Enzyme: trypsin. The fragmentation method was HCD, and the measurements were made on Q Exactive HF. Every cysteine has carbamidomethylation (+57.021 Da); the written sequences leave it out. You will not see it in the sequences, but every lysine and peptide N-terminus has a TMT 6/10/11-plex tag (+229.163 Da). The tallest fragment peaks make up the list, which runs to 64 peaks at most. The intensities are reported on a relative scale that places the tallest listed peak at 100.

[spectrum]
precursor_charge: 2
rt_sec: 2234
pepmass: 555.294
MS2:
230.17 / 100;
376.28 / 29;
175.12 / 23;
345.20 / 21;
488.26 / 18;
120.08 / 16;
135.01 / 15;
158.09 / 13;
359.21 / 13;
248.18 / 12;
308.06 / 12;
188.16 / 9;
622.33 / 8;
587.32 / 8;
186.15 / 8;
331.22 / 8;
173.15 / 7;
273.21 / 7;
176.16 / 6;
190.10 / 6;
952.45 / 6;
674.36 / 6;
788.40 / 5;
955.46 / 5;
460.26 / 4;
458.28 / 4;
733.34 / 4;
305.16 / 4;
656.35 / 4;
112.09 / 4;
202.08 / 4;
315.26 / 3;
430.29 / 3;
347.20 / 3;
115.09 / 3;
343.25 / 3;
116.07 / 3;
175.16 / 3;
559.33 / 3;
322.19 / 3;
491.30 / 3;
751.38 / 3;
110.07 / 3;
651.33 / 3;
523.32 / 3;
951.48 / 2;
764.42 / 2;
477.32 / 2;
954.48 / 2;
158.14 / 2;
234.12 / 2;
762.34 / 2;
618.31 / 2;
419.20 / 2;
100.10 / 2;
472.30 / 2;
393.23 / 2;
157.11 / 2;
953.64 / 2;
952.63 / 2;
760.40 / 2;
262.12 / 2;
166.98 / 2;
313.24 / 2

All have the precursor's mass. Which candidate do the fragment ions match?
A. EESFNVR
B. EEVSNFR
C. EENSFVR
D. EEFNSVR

The answer is B, EEVSNFR. Counting the matched b and y ions gives 5 for A, 9 for B, 5 for C and 5 for D.

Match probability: 99%
Ion assignments: {"112.09": "Imm-R-17", "120.08": "Imm-F", "157.11": "y1-18", "158.09": "y1-17", "175.12": "y1", "230.17": "whole tag", "305.16": "y2-17", "322.19": "y2", "331.22": "a1", "359.21": "b1", "419.20": "y3-17", "460.26": "a2", "488.26": "b2", "559.33": "a3", "587.32": "b3", "622.33": "y5", "656.35": "b4-18", "674.36": "b4", "751.38": "y6", "760.40": "a5", "788.40": "b5"}